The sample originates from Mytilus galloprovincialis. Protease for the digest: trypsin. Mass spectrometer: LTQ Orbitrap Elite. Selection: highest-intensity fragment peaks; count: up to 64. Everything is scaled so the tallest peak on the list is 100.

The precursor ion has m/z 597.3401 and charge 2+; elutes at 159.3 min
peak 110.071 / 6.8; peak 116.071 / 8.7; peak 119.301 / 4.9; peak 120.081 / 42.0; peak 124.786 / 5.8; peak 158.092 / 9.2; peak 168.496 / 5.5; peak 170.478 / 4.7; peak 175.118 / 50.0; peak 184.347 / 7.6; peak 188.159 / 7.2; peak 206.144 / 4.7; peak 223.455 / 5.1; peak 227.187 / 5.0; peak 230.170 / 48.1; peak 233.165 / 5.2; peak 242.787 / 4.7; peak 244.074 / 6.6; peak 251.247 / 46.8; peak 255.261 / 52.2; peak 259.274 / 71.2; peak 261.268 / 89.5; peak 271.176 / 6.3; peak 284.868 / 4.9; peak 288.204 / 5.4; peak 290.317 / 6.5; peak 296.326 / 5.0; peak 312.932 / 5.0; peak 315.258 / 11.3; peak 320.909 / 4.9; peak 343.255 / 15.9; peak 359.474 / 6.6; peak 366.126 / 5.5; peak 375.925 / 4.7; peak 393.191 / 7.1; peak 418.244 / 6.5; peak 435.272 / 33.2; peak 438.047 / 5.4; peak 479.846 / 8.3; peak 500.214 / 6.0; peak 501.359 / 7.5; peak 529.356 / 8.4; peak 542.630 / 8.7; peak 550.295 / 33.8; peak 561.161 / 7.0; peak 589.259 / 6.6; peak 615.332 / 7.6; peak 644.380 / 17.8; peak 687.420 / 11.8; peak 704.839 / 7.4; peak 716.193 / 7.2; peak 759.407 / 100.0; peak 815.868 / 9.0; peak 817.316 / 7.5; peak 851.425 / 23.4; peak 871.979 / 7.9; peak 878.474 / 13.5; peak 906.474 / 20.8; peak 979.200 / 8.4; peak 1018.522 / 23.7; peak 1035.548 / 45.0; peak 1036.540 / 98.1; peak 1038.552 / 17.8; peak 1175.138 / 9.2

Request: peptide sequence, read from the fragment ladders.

The precursor appears at m/z 597.3401 with charge 2+; its neutral mass is 1192.666 Da.

Start at 19.018 (water plus a proton) and follow the y series from the C-terminus:
y1 175.118: +156.100 = R
y2 288.204: +113.086 = L/I
y3 435.272: +147.068 = F
y4 550.295: +115.023 = D
y? 851.425: +301.130 = a gap, left open
What remains between the final y ion and the whole peptide (MH+)? 342.25 = L/I with the terminal +229.16

Take a proton (1.007) as the start and read the b series from the N-terminus:
b1 343.255: +342.248 = L/I with the terminal +229.16
b3 529.356: +186.101 = a gap (could be S + V, in either order)
b4 644.380: +115.024 = D
b5 759.407: +115.027 = D
b6 906.474: +147.067 = F
The gap from the last b ion to the whole peptide (MH+, less water) is 269.19, which corresponds to a gap (could be L/I + R, in either order)

That gives [+229.1629]-L[186.101]DDFLR; these steps do not settle the rest. L stands for leucine or isoleucine, which have the same mass.

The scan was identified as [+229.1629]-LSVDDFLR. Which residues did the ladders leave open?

SV weighs 186.100, for the gap of 186.101.
Whole peptide: calculated 1192.665 Da, measured 1192.666.

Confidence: 99%
Matched peaks:
120.081 → immonium F
158.092 → y1-NH3
175.118 → y1
230.170 → intact tag
271.176 → y2-NH3
288.204 → y2
315.258 → a1
343.255 → b1
418.244 → y3-NH3
435.272 → y3
501.359 → a3
529.356 → b3
550.295 → y4
644.380 → b4
759.407 → b5
851.425 → y7
906.474 → b6